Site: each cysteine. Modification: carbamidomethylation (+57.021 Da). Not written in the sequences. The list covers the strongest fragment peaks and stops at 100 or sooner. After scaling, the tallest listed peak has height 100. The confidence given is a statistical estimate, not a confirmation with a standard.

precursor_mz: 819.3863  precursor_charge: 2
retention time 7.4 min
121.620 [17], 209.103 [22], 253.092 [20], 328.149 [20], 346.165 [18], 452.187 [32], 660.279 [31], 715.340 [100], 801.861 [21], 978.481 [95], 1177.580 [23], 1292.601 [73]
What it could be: {"AHHDQAPSTATSTGTR": 0.90}
Mods: none
Formula: C65H104N24O26
Error: +1.6 ppm
Measured neutral mass: 1636.758 Da
Order not fixed by the main ion series: A1-H2, Q5-A6, P7-R16
Matched peaks:
* 209.103 = b2
* 253.092 = int. HD
* 328.149 = b3-18
* 346.165 = b3
* 452.187 = int. HDQA
* 660.279 = b6
* 715.340 = y14^2
* 978.481 = y10
* 1177.580 = y12
* 1292.601 = y13

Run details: Species of origin: Nasonia vitripennis. Proteolysis: trypsin. The peptides were measured on Q Exactive HF.